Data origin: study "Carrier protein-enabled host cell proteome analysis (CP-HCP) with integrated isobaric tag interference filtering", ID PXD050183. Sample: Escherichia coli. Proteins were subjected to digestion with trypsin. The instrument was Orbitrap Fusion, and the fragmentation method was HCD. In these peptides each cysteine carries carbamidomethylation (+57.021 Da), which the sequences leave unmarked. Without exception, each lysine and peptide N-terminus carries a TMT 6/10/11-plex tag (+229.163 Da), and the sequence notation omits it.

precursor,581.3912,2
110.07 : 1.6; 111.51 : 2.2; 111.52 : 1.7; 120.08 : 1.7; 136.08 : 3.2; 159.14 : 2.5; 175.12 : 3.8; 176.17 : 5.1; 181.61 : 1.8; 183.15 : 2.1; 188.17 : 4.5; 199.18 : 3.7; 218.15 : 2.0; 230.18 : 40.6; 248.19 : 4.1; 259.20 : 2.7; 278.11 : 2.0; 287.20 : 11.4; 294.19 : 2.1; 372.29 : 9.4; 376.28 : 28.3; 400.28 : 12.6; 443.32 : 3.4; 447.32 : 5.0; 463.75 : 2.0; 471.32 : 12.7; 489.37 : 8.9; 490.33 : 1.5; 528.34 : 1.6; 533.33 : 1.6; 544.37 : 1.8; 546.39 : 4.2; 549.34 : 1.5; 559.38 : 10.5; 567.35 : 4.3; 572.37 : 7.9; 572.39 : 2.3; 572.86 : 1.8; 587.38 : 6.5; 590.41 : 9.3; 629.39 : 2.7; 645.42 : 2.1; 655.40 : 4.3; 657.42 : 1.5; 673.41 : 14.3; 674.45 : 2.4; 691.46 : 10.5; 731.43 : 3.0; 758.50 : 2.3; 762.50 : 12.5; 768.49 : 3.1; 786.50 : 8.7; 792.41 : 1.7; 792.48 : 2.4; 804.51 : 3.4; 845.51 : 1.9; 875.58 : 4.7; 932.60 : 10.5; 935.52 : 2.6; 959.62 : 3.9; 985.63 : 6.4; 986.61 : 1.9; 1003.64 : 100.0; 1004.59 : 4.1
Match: GLATTIK
Reliability: 99%
Could also be: n/a
Chemical formula: C47[13C]8H98N10[15N]2O14 | Theoretical neutral mass: 1160.7535 Da | Precursor error: +12.4 ppm | Matched intensity: 39% | Backbone bonds with an ion: 6 of 6 | Precursor neutral mass: 1160.768 Da | Residues the ladder does not order: none
Fragment ions: 376.28 = y1 | 489.37 = y2 | 590.41 = y3 | 691.46 = y4 | 762.50 = y5 | 875.58 = y6 | 287.20 = b1 | 400.28 = b2 | 471.32 = b3 | 572.37 = b4 | 673.41 = b5 | 786.50 = b6 | 655.40 = b5-H2O | 768.49 = b6-H2O | 259.20 = a1 | 372.29 = a2 | 443.32 = a3 | 544.37 = a4 | 645.42 = a5 | 758.50 = a6 | 572.39 = parent-H2O^2